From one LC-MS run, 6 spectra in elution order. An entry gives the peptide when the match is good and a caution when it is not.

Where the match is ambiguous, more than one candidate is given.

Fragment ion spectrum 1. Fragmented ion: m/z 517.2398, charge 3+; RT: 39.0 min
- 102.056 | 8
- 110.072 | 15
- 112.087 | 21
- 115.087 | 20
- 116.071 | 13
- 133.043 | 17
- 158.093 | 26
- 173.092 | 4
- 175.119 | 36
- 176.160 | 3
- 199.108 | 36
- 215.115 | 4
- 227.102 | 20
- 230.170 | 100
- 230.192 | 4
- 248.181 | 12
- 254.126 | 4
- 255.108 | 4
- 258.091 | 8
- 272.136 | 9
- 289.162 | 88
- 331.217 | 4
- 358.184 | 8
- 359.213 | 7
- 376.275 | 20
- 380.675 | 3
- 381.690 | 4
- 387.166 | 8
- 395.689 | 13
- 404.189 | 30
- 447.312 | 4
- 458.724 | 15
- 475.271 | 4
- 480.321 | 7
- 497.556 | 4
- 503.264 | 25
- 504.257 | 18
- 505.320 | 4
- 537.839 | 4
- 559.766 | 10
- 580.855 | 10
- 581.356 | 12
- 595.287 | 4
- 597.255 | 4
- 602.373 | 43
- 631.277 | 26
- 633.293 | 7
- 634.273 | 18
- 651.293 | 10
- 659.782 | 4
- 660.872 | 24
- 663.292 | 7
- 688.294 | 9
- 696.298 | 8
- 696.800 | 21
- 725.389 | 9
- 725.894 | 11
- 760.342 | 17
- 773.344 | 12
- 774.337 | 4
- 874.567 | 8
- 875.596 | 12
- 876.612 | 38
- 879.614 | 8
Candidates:
* [+229.1629]-EC[+57.0215]DRPC[+57.0215]VN[+0.9840]GGR (0.99)
Chemical formula: C57[13C]4H101N20[15N]O22S2
Error: -0.0 ppm
Order not fixed by the main ion series: C2-D3
Peak labels:
- 102.056 | 8 "imm(E)"
- 110.072 | 15 "?"
- 112.087 | 21 "imm(R-NH3)"
- 115.087 | 20 "?"
- 116.071 | 13 "?"
- 133.043 | 17 "imm(C(cam))"
- 158.093 | 26 "y1-NH3"
- 173.092 | 4 "?"
- 175.119 | 36 "y1"
- 176.160 | 3 "?"
- 199.108 | 36 "?"
- 215.115 | 4 "y2-NH3"
- 227.102 | 20 "?"
- 230.170 | 100 "whole tag"
- 230.192 | 4 "?"
- 248.181 | 12 "?"
- 254.126 | 4 "?"
- 255.108 | 4 "?"
- 258.091 | 8 "?"
- 272.136 | 9 "y3-NH3"
- 289.162 | 88 "y3"
- 331.217 | 4 "a1"
- 358.184 | 8 "?"
- 359.213 | 7 "b1"
- 376.275 | 20 "?"
- 380.675 | 3 "y7(2+)"
- 381.690 | 4 "?"
- 387.166 | 8 "y4-NH3"
- 395.689 | 13 "b4(2+)"
- 404.189 | 30 "y4"
- 447.312 | 4 "?"
- 458.724 | 15 "y8(2+)"
- 475.271 | 4 "?"
- 480.321 | 7 "?"
- 497.556 | 4 "?"
- 503.264 | 25 "y5"
- 504.257 | 18 "?"
- 505.320 | 4 "?"
- 537.839 | 4 "?"
- 559.766 | 10 "?"
- 580.855 | 10 "?"
- 581.356 | 12 "?"
- 595.287 | 4 "?"
- 597.255 | 4 "?"
- 602.373 | 43 "?"
- 631.277 | 26 "b8(2+)"
- 633.293 | 7 "?"
- 634.273 | 18 "b3"
- 651.293 | 10 "?"
- 659.782 | 4 "b9(2+)"
- 660.872 | 24 "?"
- 663.292 | 7 "y6"
- 688.294 | 9 "b10(2+)"
- 696.298 | 8 "?"
- 696.800 | 21 "?"
- 725.389 | 9 "?"
- 725.894 | 11 "?"
- 760.342 | 17 "y7"
- 773.344 | 12 "b4-NH3"
- 774.337 | 4 "?"
- 874.567 | 8 "?"
- 875.596 | 12 "?"
- 876.612 | 38 "?"
- 879.614 | 8 "?"

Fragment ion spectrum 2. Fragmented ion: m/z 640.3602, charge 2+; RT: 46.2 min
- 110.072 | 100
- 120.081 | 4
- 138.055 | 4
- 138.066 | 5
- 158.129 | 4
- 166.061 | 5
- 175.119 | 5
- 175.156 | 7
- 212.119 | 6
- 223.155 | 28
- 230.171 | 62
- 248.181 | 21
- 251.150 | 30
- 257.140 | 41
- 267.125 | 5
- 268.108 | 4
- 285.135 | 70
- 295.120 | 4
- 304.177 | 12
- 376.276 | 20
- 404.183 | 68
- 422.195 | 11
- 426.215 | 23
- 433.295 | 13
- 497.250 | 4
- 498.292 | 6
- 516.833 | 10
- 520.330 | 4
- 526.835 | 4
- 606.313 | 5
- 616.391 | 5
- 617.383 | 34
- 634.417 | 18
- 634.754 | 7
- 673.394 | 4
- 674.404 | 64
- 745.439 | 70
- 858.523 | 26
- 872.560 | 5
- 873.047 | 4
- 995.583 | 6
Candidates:
* HFHLAGPSGK[+229.1629] (0.99)
Chemical formula: C56[13C]4H91N16[15N]O14
Error: +1.8 ppm
Order not fixed by the main ion series: H1-F2
Peak labels:
- 110.072 | 100 "imm(H)"
- 120.081 | 4 "imm(F)"
- 138.055 | 4 "?"
- 138.066 | 5 "?"
- 158.129 | 4 "?"
- 166.061 | 5 "?"
- 175.119 | 5 "?"
- 175.156 | 7 "?"
- 212.119 | 6 "?"
- 223.155 | 28 "int HL-CO"
- 230.171 | 62 "whole tag"
- 248.181 | 21 "?"
- 251.150 | 30 "int HL"
- 257.140 | 41 "a2"
- 267.125 | 5 "b2-H2O"
- 268.108 | 4 "?"
- 285.135 | 70 "b2"
- 295.120 | 4 "?"
- 304.177 | 12 "?"
- 376.276 | 20 "y1"
- 404.183 | 68 "b3-H2O"
- 422.195 | 11 "b3"
- 426.215 | 23 "?"
- 433.295 | 13 "y2"
- 497.250 | 4 "?"
- 498.292 | 6 "y8(2+)"
- 516.833 | 10 "?"
- 520.330 | 4 "y3"
- 526.835 | 4 "?"
- 606.313 | 5 "b5"
- 616.391 | 5 "?"
- 617.383 | 34 "y4"
- 634.417 | 18 "?"
- 634.754 | 7 "?"
- 673.394 | 4 "?"
- 674.404 | 64 "y5"
- 745.439 | 70 "y6"
- 858.523 | 26 "y7"
- 872.560 | 5 "?"
- 873.047 | 4 "?"
- 995.583 | 6 "y8"

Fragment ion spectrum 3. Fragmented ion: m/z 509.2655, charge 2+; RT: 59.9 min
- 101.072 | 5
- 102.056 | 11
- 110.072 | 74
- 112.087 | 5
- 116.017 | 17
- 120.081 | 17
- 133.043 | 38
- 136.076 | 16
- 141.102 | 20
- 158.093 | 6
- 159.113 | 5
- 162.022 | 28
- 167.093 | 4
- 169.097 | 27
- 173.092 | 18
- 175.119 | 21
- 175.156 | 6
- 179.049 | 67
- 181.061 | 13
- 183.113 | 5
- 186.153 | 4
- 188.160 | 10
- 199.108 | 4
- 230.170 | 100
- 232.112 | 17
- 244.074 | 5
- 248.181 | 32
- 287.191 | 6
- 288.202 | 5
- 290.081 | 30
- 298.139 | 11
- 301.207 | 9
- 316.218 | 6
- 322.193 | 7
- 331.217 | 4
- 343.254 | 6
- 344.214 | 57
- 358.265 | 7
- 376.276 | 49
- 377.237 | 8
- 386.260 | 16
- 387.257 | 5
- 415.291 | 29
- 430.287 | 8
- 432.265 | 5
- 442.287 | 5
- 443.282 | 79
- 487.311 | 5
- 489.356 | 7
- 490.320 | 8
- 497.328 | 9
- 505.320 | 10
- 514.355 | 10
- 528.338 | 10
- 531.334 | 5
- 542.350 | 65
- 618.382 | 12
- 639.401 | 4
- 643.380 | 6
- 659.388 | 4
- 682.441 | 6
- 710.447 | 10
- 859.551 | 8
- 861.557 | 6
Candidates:
* [+229.1629]-NVVPAEC[+57.0215] (0.98)
Chemical formula: C40[13C]4H73N10[15N]O14S
Error: +0.1 ppm
Peptide ends: one end was not made by the enzyme
Order not fixed by the main ion series: none
Peak labels:
- 101.072 | 5 "?"
- 102.056 | 11 "imm(E)"
- 110.072 | 74 "?"
- 112.087 | 5 "?"
- 116.017 | 17 "?"
- 120.081 | 17 "?"
- 133.043 | 38 "imm(C(cam))"
- 136.076 | 16 "?"
- 141.102 | 20 "?"
- 158.093 | 6 "?"
- 159.113 | 5 "?"
- 162.022 | 28 "?"
- 167.093 | 4 "?"
- 169.097 | 27 "?"
- 173.092 | 18 "?"
- 175.119 | 21 "?"
- 175.156 | 6 "?"
- 179.049 | 67 "y1"
- 181.061 | 13 "?"
- 183.113 | 5 "?"
- 186.153 | 4 "?"
- 188.160 | 10 "?"
- 199.108 | 4 "?"
- 230.170 | 100 "whole tag"
- 232.112 | 17 "?"
- 244.074 | 5 "?"
- 248.181 | 32 "?"
- 287.191 | 6 "?"
- 288.202 | 5 "?"
- 290.081 | 30 "y2-H2O"
- 298.139 | 11 "int PAE"
- 301.207 | 9 "?"
- 316.218 | 6 "a1"
- 322.193 | 7 "?"
- 331.217 | 4 "?"
- 343.254 | 6 "?"
- 344.214 | 57 "b1"
- 358.265 | 7 "?"
- 376.276 | 49 "?"
- 377.237 | 8 "?"
- 386.260 | 16 "?"
- 387.257 | 5 "?"
- 415.291 | 29 "a2"
- 430.287 | 8 "?"
- 432.265 | 5 "?"
- 442.287 | 5 "?"
- 443.282 | 79 "b2"
- 487.311 | 5 "?"
- 489.356 | 7 "?"
- 490.320 | 8 "?"
- 497.328 | 9 "?"
- 505.320 | 10 "?"
- 514.355 | 10 "a3"
- 528.338 | 10 "?"
- 531.334 | 5 "?"
- 542.350 | 65 "b3"
- 618.382 | 12 "?"
- 639.401 | 4 "b4"
- 643.380 | 6 "?"
- 659.388 | 4 "?"
- 682.441 | 6 "a5"
- 710.447 | 10 "b5"
- 859.551 | 8 "?"
- 861.557 | 6 "?"

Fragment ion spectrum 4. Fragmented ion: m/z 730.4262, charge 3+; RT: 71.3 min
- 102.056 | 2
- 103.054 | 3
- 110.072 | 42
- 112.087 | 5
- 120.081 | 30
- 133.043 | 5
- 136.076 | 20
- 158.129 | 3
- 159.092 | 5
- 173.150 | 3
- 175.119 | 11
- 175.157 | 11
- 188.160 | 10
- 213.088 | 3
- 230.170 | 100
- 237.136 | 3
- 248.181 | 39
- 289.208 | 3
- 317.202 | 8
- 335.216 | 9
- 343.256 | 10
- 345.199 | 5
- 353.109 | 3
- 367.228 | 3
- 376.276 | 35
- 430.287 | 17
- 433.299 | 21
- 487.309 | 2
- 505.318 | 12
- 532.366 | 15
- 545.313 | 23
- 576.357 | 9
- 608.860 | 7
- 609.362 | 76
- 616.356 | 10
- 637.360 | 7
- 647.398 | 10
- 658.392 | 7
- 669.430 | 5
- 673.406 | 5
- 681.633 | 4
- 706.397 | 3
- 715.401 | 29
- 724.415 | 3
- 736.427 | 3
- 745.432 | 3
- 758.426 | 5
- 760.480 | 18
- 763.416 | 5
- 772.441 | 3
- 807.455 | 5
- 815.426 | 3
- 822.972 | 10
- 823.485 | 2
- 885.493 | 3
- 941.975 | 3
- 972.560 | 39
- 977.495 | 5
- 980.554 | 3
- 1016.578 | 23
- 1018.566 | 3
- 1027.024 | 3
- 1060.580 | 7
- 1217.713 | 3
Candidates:
* [+229.1629]-SLDLSK[+229.1629]DPDLAAEK[+229.1629] (0.75)
* another sequence or form (0.25)
Peak labels:
- 102.056 | 2 "imm(E)"
- 103.054 | 3 "?"
- 110.072 | 42 "?"
- 112.087 | 5 "?"
- 120.081 | 30 "?"
- 133.043 | 5 "?"
- 136.076 | 20 "?"
- 158.129 | 3 "?"
- 159.092 | 5 "?"
- 173.150 | 3 "?"
- 175.119 | 11 "?"
- 175.157 | 11 "?"
- 188.160 | 10 "?"
- 213.088 | 3 "int DP"
- 230.170 | 100 "whole tag"
- 237.136 | 3 "?"
- 248.181 | 39 "?"
- 289.208 | 3 "a1"
- 317.202 | 8 "b1"
- 335.216 | 9 "?"
- 343.256 | 10 "?"
- 345.199 | 5 "?"
- 353.109 | 3 "?"
- 367.228 | 3 "?"
- 376.276 | 35 "y1"
- 430.287 | 17 "b2"
- 433.299 | 21 "?"
- 487.309 | 2 "y2-H2O"
- 505.318 | 12 "y2"
- 532.366 | 15 "?"
- 545.313 | 23 "b3"
- 576.357 | 9 "y3"
- 608.860 | 7 "?"
- 609.362 | 76 "b7(2+)"
- 616.356 | 10 "?"
- 637.360 | 7 "?"
- 647.398 | 10 "y4"
- 658.392 | 7 "b4"
- 669.430 | 5 "?"
- 673.406 | 5 "int DLSK[+229.1629]"
- 681.633 | 4 "?"
- 706.397 | 3 "b9-H2O(2+)"
- 715.401 | 29 "b9(2+)"
- 724.415 | 3 "precursor-H2O(3+)"
- 736.427 | 3 "?"
- 745.432 | 3 "b5"
- 758.426 | 5 "?"
- 760.480 | 18 "y5"
- 763.416 | 5 "?"
- 772.441 | 3 "?"
- 807.455 | 5 "b11(2+)"
- 815.426 | 3 "?"
- 822.972 | 10 "y11(2+)"
- 823.485 | 2 "?"
- 885.493 | 3 "?"
- 941.975 | 3 "?"
- 972.560 | 39 "y7"
- 977.495 | 5 "?"
- 980.554 | 3 "?"
- 1016.578 | 23 "?"
- 1018.566 | 3 "?"
- 1027.024 | 3 "?"
- 1060.580 | 7 "?"
- 1217.713 | 3 "b7"

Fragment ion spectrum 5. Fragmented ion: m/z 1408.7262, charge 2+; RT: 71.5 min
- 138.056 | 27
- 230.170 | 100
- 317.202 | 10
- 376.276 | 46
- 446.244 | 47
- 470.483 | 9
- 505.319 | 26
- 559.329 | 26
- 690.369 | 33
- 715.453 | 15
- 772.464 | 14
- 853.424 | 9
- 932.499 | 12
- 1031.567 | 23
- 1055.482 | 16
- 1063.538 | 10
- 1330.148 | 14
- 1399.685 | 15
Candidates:
* [+229.1629]-SEIMYSDEK[+229.1629]QDVC[+57.0215]GPLEK[+229.1629] with an M+1 precursor (0.95)
Chemical formula: C113[13C]12H202N25[15N]3O40S2
Order not fixed by the main ion series: S6-D7, E8-D11, P15-L16
Peak labels:
- 138.056 | 27 "?"
- 230.170 | 100 "whole tag"
- 317.202 | 10 "b1"
- 376.276 | 46 "y1"
- 446.244 | 47 "b2"
- 470.483 | 9 "?"
- 505.319 | 26 "y2"
- 559.329 | 26 "b3"
- 690.369 | 33 "b4"
- 715.453 | 15 "y4"
- 772.464 | 14 "y5"
- 853.424 | 9 "b5"
- 932.499 | 12 "y6"
- 1031.567 | 23 "y7"
- 1055.482 | 16 "b7"
- 1063.538 | 10 "y14(2+)"
- 1330.148 | 14 "?"
- 1399.685 | 15 "?"

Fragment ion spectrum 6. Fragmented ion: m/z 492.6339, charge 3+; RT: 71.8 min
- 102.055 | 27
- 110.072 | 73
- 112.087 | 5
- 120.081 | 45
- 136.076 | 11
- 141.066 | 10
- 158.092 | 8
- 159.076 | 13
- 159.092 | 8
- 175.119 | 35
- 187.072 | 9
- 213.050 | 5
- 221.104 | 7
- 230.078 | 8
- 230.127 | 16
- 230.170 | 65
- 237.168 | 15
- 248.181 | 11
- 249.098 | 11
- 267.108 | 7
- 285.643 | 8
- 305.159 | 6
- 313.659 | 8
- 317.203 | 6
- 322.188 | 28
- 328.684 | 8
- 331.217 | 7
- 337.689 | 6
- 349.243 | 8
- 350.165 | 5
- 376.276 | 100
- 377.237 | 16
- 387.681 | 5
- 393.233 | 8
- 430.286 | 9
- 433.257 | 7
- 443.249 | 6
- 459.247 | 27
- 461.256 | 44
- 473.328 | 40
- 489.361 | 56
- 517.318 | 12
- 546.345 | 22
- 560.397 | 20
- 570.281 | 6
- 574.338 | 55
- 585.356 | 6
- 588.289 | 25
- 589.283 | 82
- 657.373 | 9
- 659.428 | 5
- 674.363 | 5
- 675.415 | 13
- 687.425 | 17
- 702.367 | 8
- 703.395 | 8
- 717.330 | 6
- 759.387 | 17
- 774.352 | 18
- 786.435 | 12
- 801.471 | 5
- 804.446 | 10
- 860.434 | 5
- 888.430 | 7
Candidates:
* [+229.1629]-SGSLLNN[+0.9840]AIK[+229.1629] (0.95)
Chemical formula: C59[13C]8H116N14[15N]2O20
Error: +2.6 ppm
Order not fixed by the main ion series: G2-S3
Peak labels:
- 102.055 | 27 "?"
- 110.072 | 73 "?"
- 112.087 | 5 "?"
- 120.081 | 45 "?"
- 136.076 | 11 "?"
- 141.066 | 10 "?"
- 158.092 | 8 "?"
- 159.076 | 13 "?"
- 159.092 | 8 "?"
- 175.119 | 35 "?"
- 187.072 | 9 "?"
- 213.050 | 5 "?"
- 221.104 | 7 "?"
- 230.078 | 8 "?"
- 230.127 | 16 "?"
- 230.170 | 65 "whole tag"
- 237.168 | 15 "?"
- 248.181 | 11 "?"
- 249.098 | 11 "?"
- 267.108 | 7 "?"
- 285.643 | 8 "?"
- 305.159 | 6 "?"
- 313.659 | 8 "?"
- 317.203 | 6 "b1"
- 322.188 | 28 "?"
- 328.684 | 8 "?"
- 331.217 | 7 "?"
- 337.689 | 6 "?"
- 349.243 | 8 "?"
- 350.165 | 5 "?"
- 376.276 | 100 "y1"
- 377.237 | 16 "?"
- 387.681 | 5 "?"
- 393.233 | 8 "?"
- 430.286 | 9 "?"
- 433.257 | 7 "a3"
- 443.249 | 6 "b3-H2O"
- 459.247 | 27 "?"
- 461.256 | 44 "b3"
- 473.328 | 40 "?"
- 489.361 | 56 "y2"
- 517.318 | 12 "?"
- 546.345 | 22 "a4"
- 560.397 | 20 "y3"
- 570.281 | 6 "?"
- 574.338 | 55 "b4"
- 585.356 | 6 "?"
- 588.289 | 25 "?"
- 589.283 | 82 "?"
- 657.373 | 9 "?"
- 659.428 | 5 "a5"
- 674.363 | 5 "?"
- 675.415 | 13 "?"
- 687.425 | 17 "b5"
- 702.367 | 8 "?"
- 703.395 | 8 "?"
- 717.330 | 6 "?"
- 759.387 | 17 "?"
- 774.352 | 18 "?"
- 786.435 | 12 "?"
- 801.471 | 5 "b6"
- 804.446 | 10 "?"
- 860.434 | 5 "?"
- 888.430 | 7 "?"

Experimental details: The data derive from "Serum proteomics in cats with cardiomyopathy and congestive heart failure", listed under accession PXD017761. Origin (species): Felis catus. Conditions of this sample: material: serum. Digestion enzyme: trypsin. Acquired on Q Exactive.